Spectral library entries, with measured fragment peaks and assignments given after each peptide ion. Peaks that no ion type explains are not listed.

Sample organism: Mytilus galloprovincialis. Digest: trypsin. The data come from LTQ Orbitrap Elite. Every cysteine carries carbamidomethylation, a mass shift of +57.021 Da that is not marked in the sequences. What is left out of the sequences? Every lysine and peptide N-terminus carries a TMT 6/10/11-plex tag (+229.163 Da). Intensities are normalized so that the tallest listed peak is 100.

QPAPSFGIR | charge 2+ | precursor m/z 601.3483
120.081 -> I=13 "imm F" / 175.119 -> I=19 "y1" / 230.170 -> I=59 "intact tag" / 271.176 -> I=4 "y2-NH3" / 328.198 -> I=3 "y3-NH3" / 330.233 -> I=34 "a1" / 332.159 -> I=4 "int(PSF)" / 345.225 -> I=2 "y3" / 353.181 -> I=2 "int(PAPS)" / 358.228 -> I=40 "b1"
389.182 -> I=8 "int(PSFG)" / 455.281 -> I=4 "b2" / 475.266 -> I=7 "y4-NH3" / 492.293 -> I=3 "y4" / 498.323 -> I=4 "a3" / 502.267 -> I=6 "int(PSFGI)" / 526.318 -> I=20 "b3" / 557.271 -> I=4 "int(PAPSFG)" / 579.326 -> I=6 "y5" / 659.348 -> I=19 "y6-NH3"
676.376 -> I=20 "y6" / 682.405 -> I=3 "a5" / 692.391 -> I=4 "b5-H2O" / 710.404 -> I=9 "b5" / 747.414 -> I=4 "y7" / 827.440 -> I=7 "y8-NH3" / 829.471 -> I=4 "a6" / 844.467 -> I=100 "y8" / 857.470 -> I=5 "b6" / 914.493 -> I=12 "b7"
Est. probability: 99%